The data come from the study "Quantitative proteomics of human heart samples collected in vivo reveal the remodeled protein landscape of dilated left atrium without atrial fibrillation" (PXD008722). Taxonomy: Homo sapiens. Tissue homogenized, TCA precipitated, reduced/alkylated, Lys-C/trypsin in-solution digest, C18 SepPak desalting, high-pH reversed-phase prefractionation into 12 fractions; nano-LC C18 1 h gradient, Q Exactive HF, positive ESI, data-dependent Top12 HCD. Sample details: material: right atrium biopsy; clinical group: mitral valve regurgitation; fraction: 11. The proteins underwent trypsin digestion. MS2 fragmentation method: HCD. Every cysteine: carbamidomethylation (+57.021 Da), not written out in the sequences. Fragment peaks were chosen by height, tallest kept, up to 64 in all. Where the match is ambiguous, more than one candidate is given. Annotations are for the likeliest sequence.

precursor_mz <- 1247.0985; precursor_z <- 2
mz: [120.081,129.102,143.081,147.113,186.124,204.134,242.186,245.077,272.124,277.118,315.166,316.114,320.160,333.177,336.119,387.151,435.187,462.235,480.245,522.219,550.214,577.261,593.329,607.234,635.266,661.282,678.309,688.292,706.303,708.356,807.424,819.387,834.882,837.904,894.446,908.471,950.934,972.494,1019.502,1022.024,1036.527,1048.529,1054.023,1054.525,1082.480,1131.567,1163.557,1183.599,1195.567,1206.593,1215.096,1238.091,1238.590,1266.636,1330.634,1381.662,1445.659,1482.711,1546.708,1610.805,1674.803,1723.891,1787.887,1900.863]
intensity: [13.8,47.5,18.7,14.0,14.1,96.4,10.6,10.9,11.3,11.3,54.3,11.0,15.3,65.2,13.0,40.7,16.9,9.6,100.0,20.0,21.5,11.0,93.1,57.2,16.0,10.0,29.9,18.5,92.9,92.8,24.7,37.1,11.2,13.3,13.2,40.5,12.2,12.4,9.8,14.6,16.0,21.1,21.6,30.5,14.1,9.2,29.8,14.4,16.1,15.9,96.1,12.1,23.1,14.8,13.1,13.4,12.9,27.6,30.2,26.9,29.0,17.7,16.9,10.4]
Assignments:
| m/z | ion |
|---|---|
| 147.113 | y1 |
| 204.134 | y2 |
| 333.177 | y3 |
| 480.245 | y4 |
| 593.329 | y5 |
| 708.356 | y6 |
| 807.424 | y7 |
| 908.471 | y8 |
| 1036.527 | y9 |
| 1183.599 | y10 |
| 1330.634 | y11 |
| 1445.659 | y12 |
| 1546.708 | y13 |
| 1674.803 | y14 |
| 837.904 | y14^2+ |
| 1787.887 | y15 |
| 894.446 | y15^2+ |
| 972.494 | y17^2+ |
| 1054.023 | y18^2+ |
| 143.081 | b2 |
| 272.124 | b3 |
| 387.151 | b4 |
| 550.214 | b5 |
| 607.234 | b6 |
| 706.303 | b7 |
| 819.387 | b8 |
| 1048.529 | b10 |
| 1163.557 | b11 |
| 1900.863 | b17 |
| 950.934 | b17^2+ |
| 129.102 | y1-H2O |
| 186.124 | y2-H2O |
| 315.166 | y3-H2O |
| 462.235 | y4-H2O |
| 1019.502 | y9-NH3 |
| 1266.636 | y11-CH4SO |
| 1381.662 | y12-CH4SO |
| 1482.711 | y13-CH4SO |
| 1610.805 | y14-CH4SO |
| 1723.891 | y15-CH4SO |
| 1022.024 | y18-CH4SO^2+ |
| 688.292 | b7-H2O |
| 834.882 | b15-H2O^2+ |
| 522.219 | a5 |
| 678.309 | a7 |
| 1215.096 | p-CH4SO^2+ |
| 1238.091 | p-H2O^2+ |
| 1238.590 | p-NH3^2+ |
| 242.186 | int. IK |
| 245.077 | int. ED |
| 277.118 | int. FE |
| 316.114 | int. AED |
| 320.160 | int. YGV |
| 336.119 | int. DYG |
| 435.187 | int. DYGV |
| 120.081 | immonium F |
| 1054.525 | y18^2+ iso1 |
First choice: AAEDYGVIKTDM(+15.99)FQTVDLFEGK (0.99)
PTMs: oxidation on M12; Chemical formula: C111H169N25O38S; Monoisotopic mass: 2492.1781 Da; Error: +1.7 ppm; Matched intensity: 95%; Bonds covered: 20 of 21; From protein: Transgelin (TAGLN, Q01995); Position in protein: 100-121; Taxon: Homo sapiens; Measured neutral mass: 2492.182 Da; Stretches of unproven order: none